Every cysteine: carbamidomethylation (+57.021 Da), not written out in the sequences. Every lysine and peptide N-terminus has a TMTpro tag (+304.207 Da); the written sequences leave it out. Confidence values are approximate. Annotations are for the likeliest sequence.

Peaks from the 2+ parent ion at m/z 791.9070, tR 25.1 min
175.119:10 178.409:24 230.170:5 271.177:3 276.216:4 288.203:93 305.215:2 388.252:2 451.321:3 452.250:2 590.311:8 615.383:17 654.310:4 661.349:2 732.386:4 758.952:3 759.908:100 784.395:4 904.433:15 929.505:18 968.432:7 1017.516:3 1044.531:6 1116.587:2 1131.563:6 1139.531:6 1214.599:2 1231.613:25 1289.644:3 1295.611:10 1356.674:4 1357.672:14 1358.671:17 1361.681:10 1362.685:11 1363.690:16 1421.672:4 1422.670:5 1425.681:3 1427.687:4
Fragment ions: y1 (175.119); y2 (288.203); y5 (615.383); y9 (929.505); y10 (1044.531); y11 (1131.563); b1 (452.250); b3 (654.310); b7 (968.432); b10 (1295.611); y2-NH3 (271.177); b3-CH4SO (590.311); b4-CH4SO (661.349); b5-CH4SO (732.386); b7-CH4SO (904.433); b8-CH4SO (1017.516); b9-CH4SO (1116.587); b10-CH4SO (1231.613); precursor-CH4SO++ (759.908); cleaved tag (305.215)
Proposed sequence: M[Oxidation]SDAAGDIVDIR (prob. 99%)
Precursor error: +0.1 ppm
Bonds covered: 6 of 11
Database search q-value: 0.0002
Protein match: Unconventional prefoldin RPB5 interactor 1 (URI1, O94763)
Species: Homo sapiens
Measured neutral mass: 1581.799 Da
Residues the ladder does not order: A4-D7, I8-D10

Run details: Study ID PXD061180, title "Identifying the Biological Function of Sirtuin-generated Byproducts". Species sampled: Homo sapiens. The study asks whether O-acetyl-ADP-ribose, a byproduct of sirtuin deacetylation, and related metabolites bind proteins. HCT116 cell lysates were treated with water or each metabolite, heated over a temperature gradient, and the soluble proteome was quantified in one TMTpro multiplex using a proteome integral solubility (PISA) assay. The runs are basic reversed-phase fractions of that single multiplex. Conditions of this sample: strain: HCT116; material: cell lysate; extract: soluble fraction after 48-58 °C heat gradient; multiplexed treatments: water control, O-acetyl-ADP-ribose, ADP-ribose, nicotinamide, NAD, AMP (1 mM each). Digestion enzyme: trypsin. Precursors were fragmented using HCD; instrument: Orbitrap Fusion Lumos.